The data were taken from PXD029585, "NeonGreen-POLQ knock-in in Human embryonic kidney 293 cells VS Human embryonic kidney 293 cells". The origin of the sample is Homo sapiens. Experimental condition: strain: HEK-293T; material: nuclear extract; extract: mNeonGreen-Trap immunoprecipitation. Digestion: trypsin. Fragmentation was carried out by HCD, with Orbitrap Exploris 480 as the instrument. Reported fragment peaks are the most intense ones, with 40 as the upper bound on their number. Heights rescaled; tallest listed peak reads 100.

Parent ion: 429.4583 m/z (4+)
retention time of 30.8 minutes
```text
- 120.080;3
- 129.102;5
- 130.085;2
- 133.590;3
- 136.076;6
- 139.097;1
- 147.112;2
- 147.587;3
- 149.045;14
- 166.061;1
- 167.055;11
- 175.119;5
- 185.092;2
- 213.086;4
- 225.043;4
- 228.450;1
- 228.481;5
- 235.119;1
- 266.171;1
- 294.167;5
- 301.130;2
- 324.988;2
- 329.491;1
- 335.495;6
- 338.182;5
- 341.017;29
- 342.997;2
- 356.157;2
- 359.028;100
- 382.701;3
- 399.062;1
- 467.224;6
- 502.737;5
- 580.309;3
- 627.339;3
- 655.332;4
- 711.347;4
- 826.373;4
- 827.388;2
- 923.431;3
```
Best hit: RHPTYHPDMIEYR
Probability correct: 99%
Modifications: none
Theoretical neutral mass: 1713.8046 Da
Cleavages seen: 9 of 12
Source protein: Krueppel-like factor 14 (KLF14, Q8TD94)
Location: 276-288
Neutral mass: 1713.804 Da
Stretches of unproven order: R1-H2, P3-Y5
Annotation:
```text
- 120.080;3 = unassigned
- 129.102;5 = unassigned
- 130.085;2 = unassigned
- 133.590;3 = unassigned
- 136.076;6 = Y immonium
- 139.097;1 = unassigned
- 147.112;2 = unassigned
- 147.587;3 = b2++
- 149.045;14 = unassigned
- 166.061;1 = unassigned
- 167.055;11 = unassigned
- 175.119;5 = y1
- 185.092;2 = unassigned
- 213.086;4 = unassigned
- 225.043;4 = unassigned
- 228.450;1 = unassigned
- 228.481;5 = unassigned
- 235.119;1 = unassigned
- 266.171;1 = a2
- 294.167;5 = b2
- 301.130;2 = unassigned
- 324.988;2 = unassigned
- 329.491;1 = unassigned
- 335.495;6 = b8+++
- 338.182;5 = y2
- 341.017;29 = unassigned
- 342.997;2 = unassigned
- 356.157;2 = unassigned
- 359.028;100 = unassigned
- 382.701;3 = unassigned
- 399.062;1 = unassigned
- 467.224;6 = y3
- 502.737;5 = b8++
- 580.309;3 = y4
- 627.339;3 = a5
- 655.332;4 = b5
- 711.347;4 = y5
- 826.373;4 = y6
- 827.388;2 = unassigned
- 923.431;3 = y7
```